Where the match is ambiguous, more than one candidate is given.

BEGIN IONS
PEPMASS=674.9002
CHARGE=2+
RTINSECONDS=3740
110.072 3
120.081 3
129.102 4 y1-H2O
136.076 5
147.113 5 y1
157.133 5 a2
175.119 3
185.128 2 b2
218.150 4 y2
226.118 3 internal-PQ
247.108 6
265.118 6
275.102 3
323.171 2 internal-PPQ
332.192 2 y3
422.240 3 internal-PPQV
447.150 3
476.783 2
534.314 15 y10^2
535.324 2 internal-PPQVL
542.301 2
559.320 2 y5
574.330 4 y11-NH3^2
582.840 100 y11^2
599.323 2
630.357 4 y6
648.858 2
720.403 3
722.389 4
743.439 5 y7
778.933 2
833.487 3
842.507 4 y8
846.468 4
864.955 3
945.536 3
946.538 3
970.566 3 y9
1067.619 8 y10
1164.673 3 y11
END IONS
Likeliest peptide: ALPPQVLANLNAK [near certain, 99%]
Modified residues: none
Monoisotopic mass: 1347.7874 Da
Share of listed intensity explained: 74%
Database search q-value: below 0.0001
Neutral mass: 1347.786 Da

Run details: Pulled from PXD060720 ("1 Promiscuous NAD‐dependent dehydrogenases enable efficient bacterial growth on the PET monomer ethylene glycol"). The sample under study is from Paracoccus denitrificans SD1. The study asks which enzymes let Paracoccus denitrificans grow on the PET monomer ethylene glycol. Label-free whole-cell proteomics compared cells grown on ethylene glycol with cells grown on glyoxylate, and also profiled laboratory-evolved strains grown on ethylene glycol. Sample conditions: material: cells. The peptides come from proteins digested with trypsin. Fragmentation: HCD; instrument: Orbitrap Exploris 480.